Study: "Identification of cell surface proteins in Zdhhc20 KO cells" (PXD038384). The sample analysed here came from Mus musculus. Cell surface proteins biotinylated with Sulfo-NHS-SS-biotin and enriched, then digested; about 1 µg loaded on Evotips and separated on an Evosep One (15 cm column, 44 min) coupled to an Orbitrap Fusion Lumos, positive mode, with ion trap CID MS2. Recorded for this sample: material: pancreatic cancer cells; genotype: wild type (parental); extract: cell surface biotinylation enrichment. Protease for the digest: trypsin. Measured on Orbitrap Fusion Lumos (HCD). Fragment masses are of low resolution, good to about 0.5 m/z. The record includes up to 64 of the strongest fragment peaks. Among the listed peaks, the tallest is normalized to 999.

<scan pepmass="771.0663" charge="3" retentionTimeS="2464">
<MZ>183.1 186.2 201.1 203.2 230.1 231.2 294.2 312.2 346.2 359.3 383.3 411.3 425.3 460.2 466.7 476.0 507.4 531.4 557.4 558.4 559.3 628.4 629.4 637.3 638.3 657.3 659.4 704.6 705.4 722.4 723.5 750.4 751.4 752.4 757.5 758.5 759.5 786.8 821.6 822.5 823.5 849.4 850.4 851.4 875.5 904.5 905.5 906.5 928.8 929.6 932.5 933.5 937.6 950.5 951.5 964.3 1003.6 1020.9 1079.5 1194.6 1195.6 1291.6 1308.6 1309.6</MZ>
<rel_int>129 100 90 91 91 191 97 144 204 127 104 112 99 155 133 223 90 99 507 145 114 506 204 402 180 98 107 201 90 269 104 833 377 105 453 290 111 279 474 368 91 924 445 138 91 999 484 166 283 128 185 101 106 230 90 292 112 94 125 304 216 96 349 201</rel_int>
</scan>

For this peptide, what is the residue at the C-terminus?
K (lysine).

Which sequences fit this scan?
RFVCMLVTEDNVFEAPTLVK - 99%

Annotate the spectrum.
359.3 [y3], 460.2 [y4], 557.4 [y5], 628.4 [y6], 757.5 [y7], 904.5 [y8], 1003.6 [y9], 637.3 [b5], 750.4 [b6], 849.4 [b7], 425.3 [b7^2], 950.5 [b8], 476.0 [b8^2], 1079.5 [b9], 1194.6 [b10], 1308.6 [b11], 704.6 [b12^2], 932.5 [b8-18], 1291.6 [b11-17], 722.4 [a6], 558.4 [y5 isotope], 629.4 [y6 isotope], 638.3 [b5 isotope], 751.4 [b6 isotope], 758.5 [y7 isotope], 850.4 [b7 isotope], 905.5 [y8 isotope], 933.5 [b8-18 isotope], 951.5 [b8 isotope], 1195.6 [b10 isotope], 1309.6 [b11 isotope]